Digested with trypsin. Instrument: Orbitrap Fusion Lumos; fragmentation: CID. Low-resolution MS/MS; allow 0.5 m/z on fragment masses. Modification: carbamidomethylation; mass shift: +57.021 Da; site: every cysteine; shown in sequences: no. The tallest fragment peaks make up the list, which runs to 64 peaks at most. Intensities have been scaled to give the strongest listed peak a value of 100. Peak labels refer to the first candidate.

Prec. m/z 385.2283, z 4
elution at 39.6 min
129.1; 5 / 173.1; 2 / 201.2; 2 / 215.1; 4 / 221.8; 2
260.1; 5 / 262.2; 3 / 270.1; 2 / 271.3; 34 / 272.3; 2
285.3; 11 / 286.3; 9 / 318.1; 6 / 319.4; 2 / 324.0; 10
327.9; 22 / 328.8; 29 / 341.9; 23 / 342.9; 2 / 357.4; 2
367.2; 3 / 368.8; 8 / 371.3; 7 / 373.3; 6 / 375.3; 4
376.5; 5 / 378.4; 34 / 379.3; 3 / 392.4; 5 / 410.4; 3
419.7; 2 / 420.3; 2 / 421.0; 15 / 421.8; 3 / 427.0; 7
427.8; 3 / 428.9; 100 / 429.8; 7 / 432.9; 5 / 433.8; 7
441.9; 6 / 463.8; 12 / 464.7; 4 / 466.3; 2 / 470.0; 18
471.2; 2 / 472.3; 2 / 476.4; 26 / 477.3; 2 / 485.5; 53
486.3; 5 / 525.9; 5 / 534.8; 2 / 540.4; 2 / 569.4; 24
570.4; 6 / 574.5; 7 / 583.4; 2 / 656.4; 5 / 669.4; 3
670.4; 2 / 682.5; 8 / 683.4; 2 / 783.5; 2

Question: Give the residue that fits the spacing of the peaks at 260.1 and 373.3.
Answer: Difference 113.2, in line with leucine or isoleucine (L/I) (residue mass 113.1).

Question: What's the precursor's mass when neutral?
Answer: The value is 1536.884 Da, the product of (m/z − 1.00728) and 4.

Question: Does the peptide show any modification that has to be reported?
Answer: No, nothing to report.

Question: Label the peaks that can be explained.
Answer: 260.1 (b2), 262.2 (y2), 285.3 (b5(2+)), 324.0 (y9(3+)), 328.8 (y6(2+)), 341.9 (b6(2+)), 373.3 (b3), 375.3 (y3), 378.4 (y7(2+)), 392.4 (b7(2+)), 428.9 (y8(2+)), 441.9 (b8(2+)), 463.8 (y13-18(3+)), 476.4 (y9-18(2+)), 485.5 (y9(2+)), 569.4 (b5), 570.4 (b5 iso1), 583.4 (y11(2+)), 656.4 (y6), 783.5 (b7)

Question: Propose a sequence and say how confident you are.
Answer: MKLPVLTVGSHLSR
Probability: 0.99

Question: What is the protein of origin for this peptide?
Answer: NADH dehydrogenase subunit G (H641_05913, U1GDW7), residues 28 to 41.